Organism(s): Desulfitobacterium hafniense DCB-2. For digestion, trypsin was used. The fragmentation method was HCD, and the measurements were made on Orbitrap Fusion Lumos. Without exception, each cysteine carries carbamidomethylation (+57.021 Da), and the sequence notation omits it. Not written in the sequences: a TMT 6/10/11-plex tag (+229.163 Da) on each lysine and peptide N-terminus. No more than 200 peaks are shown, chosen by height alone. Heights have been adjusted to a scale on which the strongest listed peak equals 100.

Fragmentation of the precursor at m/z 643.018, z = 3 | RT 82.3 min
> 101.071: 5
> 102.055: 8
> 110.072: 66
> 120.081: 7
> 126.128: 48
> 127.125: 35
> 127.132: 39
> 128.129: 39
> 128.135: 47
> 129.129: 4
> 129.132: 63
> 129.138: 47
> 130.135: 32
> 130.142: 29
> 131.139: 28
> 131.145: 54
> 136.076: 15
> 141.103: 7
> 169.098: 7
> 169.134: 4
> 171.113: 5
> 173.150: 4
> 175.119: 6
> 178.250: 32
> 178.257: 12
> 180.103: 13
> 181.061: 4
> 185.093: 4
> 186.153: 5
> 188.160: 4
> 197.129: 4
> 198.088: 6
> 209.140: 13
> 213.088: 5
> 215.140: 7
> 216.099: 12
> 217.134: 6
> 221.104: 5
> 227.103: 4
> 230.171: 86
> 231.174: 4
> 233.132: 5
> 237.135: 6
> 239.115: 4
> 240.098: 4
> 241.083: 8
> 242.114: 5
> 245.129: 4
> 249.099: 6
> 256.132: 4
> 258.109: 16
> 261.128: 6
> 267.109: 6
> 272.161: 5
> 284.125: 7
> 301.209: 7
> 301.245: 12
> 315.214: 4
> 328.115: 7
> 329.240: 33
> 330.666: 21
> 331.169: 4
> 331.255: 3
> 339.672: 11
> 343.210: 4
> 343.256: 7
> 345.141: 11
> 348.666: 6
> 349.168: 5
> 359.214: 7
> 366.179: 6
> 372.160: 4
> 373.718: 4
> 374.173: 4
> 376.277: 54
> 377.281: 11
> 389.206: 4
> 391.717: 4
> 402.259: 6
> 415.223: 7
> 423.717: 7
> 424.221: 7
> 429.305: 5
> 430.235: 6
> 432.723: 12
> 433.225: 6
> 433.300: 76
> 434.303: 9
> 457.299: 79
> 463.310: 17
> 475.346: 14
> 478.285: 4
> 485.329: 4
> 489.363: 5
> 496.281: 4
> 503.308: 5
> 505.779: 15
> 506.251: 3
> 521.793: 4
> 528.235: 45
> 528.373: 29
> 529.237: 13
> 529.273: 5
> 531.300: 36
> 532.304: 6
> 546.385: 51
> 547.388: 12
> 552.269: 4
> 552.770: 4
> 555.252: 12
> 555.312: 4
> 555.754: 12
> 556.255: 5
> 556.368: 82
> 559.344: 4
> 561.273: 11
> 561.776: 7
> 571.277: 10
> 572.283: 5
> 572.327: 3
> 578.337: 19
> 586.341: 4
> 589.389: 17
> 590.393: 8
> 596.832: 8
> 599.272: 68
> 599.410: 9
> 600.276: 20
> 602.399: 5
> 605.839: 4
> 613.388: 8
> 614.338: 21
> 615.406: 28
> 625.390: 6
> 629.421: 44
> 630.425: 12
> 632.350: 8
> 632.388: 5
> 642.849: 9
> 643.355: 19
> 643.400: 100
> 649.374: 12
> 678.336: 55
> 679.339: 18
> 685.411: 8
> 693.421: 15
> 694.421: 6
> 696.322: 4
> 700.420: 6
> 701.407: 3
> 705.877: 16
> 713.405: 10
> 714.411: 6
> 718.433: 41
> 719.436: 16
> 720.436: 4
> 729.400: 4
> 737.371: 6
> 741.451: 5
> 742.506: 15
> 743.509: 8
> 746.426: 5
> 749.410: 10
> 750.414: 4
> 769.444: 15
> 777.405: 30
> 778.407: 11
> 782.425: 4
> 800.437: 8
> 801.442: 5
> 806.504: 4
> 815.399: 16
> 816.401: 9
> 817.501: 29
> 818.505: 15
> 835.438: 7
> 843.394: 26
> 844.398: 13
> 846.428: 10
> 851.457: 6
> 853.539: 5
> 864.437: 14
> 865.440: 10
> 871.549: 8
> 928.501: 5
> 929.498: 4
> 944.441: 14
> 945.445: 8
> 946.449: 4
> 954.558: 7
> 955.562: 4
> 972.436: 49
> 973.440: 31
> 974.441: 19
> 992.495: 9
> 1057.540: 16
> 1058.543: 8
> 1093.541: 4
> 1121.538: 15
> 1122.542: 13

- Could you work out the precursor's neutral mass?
  Neutral mass: 1926.032 Da; formula: (m/z − 1.00728) × 3.

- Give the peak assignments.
  101.071 = imm(Q), 102.055 = imm(E), 126.128 = tag reporter, 127.125 = tag reporter, 127.132 = tag reporter, 128.129 = tag reporter, 128.135 = tag reporter, 129.129 = tag reporter, 129.132 = tag reporter, 129.138 = tag reporter, 130.135 = tag reporter, 130.142 = tag reporter, 131.139 = tag reporter, 131.145 = tag reporter, 230.171 = tag ion, 231.174 = tag ion isotope, 301.209 = b1+, 345.141 = int. SQE, 376.277 = y1+, 377.281 = y1+ isotope, 402.259 = b2+, 433.300 = y2+, 434.303 = y2+ isotope, 503.308 = a3+, 528.373 = y3-H2O+, 531.300 = b3+, 532.304 = b3+ isotope, 546.385 = y3+, 547.388 = y3+ isotope, 614.338 = b4-CH4SO+, 629.421 = y4-CH4SO+, 630.425 = y4-CH4SO+ isotope, 678.336 = b4+, 679.339 = b4+ isotope, 693.421 = y4+, 694.421 = y4+ isotope, 713.405 = b5-CH4SO+, 714.411 = b5-CH4SO+ isotope, 742.506 = y5-CH4SO+, 743.509 = y5-CH4SO+ isotope, 749.410 = a5+, 750.414 = a5+ isotope, 777.405 = b5+, 778.407 = b5+ isotope, 800.437 = b6-CH4SO+, 801.442 = b6-CH4SO+ isotope, 806.504 = y5+, 846.428 = b6-H2O+, 864.437 = b6+, 865.440 = b6+ isotope, 871.549 = y6-CH4SO+, 928.501 = b7-CH4SO+, 929.498 = b7-CH4SO+ isotope, 992.495 = b7+, 1057.540 = b8-CH4SO+, 1058.543 = b8-CH4SO+ isotope, 1093.541 = a8+, 1121.538 = b8+, 1122.542 = b8+ isotope

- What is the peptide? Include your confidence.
  ATEM[+15.9949]VSQEIM[+15.9949]LGK
Certainty: 99%

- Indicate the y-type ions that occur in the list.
  y1, y2, y3, y4 and y5.

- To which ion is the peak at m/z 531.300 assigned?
  The annotation at m/z 531.300 is b3+, which stands for the first 3 residues (ATE), charge 1+.

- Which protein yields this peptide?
  Acetyl-CoA acetyltransferase (Dhaf_3545, B8FQA2), residues 94 to 106.